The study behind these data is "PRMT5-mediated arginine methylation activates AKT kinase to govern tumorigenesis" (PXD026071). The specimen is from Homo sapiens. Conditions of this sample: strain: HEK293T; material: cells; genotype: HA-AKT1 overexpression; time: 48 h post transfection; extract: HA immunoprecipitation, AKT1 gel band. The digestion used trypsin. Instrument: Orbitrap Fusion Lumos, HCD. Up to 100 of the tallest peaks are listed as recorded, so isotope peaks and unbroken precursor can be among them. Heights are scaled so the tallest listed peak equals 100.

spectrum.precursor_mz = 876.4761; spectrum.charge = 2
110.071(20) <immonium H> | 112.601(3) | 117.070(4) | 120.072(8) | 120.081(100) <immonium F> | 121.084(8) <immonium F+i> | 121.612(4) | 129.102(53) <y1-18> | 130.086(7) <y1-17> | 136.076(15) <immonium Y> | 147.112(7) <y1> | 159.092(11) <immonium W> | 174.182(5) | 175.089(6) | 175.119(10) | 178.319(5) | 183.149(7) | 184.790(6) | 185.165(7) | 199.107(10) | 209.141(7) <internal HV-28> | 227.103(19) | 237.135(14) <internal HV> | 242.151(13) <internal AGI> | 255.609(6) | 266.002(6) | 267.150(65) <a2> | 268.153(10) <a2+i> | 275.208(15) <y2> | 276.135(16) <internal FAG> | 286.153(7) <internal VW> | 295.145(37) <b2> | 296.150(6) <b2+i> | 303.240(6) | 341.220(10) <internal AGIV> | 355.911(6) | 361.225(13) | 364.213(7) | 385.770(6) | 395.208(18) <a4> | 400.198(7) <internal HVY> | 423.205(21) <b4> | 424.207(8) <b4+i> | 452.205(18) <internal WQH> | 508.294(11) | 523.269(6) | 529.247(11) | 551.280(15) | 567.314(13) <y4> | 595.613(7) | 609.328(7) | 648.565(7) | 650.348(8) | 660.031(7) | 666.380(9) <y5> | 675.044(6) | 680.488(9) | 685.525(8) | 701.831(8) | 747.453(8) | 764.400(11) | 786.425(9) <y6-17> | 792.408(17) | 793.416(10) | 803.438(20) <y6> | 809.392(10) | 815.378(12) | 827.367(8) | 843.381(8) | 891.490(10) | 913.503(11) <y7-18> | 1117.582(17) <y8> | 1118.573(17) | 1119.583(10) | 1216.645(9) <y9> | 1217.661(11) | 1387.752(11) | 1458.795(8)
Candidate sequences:
* FFAGIVWQHVYEKK - strong
PTMs: none | Calculated monoisotopic mass: 1750.9195 Da | Backbone bonds with an ion: 9 of 13 | Protein: RAC-alpha serine/threonine-protein kinase (AKT1, P31749) | Protein positions: 407-420 | Precursor neutral mass: 1750.938 Da | Order not shown by the fragments: A3-G4, W7-Q8, Y11-E12